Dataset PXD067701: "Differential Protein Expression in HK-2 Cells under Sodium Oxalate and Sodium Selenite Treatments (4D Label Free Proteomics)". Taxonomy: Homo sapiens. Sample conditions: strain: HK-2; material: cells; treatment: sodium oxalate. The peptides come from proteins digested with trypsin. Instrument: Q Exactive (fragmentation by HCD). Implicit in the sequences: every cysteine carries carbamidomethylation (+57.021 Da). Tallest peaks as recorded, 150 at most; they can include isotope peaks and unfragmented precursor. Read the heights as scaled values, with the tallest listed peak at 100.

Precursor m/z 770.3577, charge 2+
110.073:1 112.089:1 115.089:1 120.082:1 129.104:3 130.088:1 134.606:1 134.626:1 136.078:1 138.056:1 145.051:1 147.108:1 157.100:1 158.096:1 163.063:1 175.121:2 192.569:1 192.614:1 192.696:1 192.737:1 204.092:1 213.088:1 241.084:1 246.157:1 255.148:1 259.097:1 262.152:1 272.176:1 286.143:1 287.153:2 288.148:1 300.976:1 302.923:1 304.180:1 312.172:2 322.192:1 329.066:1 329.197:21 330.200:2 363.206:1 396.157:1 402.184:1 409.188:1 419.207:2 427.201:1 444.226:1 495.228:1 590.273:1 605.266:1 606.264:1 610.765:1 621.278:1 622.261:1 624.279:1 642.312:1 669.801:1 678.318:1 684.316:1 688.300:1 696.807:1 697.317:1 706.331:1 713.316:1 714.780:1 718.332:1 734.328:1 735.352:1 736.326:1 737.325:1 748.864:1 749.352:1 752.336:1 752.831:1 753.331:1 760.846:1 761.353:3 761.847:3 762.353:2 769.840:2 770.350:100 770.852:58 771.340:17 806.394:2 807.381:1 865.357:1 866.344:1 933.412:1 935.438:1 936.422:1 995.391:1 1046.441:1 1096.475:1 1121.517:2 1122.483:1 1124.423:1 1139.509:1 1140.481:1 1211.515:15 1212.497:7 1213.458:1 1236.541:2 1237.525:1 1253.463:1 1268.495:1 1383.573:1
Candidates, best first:
#1 FRDGEEAGAYDGPR	confident, 99%
Modified residues: none
Chemical formula: C65H94N20O24
Calculated mass: 1538.6750 Da
Mass error: +16.8 ppm
Bond coverage: 12 of 13
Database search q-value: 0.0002
Taxon: Homo sapiens
Peptide ends: one end was not made by the enzyme
Residues whose order the peaks leave open: G4-E5
Assigned peaks:
y(1) 175.121
y(2) 272.176
y(3) 329.197
y(4) 444.226
y(6) 678.318
y(7) 735.352
y(8) 806.394
y(9) 935.438
y(11) 1121.517
y(12) 1236.541
y(13)^2 696.807
b(2) 304.180
b(3) 419.207
b(5) 605.266
b(6) 734.328
b(9) 933.412
b(10) 1096.475
b(11) 1211.515
b(12) 1268.495
y(1)-NH3 158.096
y(2)-NH3 255.148
y(3)-NH3 312.172
y(4)-NH3 427.201
y(5)-NH3 590.273
y(7)-NH3 718.332
y(10)-H2O 1046.441
y(13)-NH3^2 688.300
b(2)-NH3 287.153
b(3)-NH3 402.184
precursor-H2O^2 761.353
precursor-NH3^2 761.847
precursor^2 770.350
int. EE-H2O 241.084
int. EE 259.097
immonium R-NH3 112.089
immonium F 120.082
immonium Y 136.078
y(3) iso1 330.200
b(5) iso1 606.264
precursor-NH3^2 iso1 762.353
precursor^2 iso1 770.852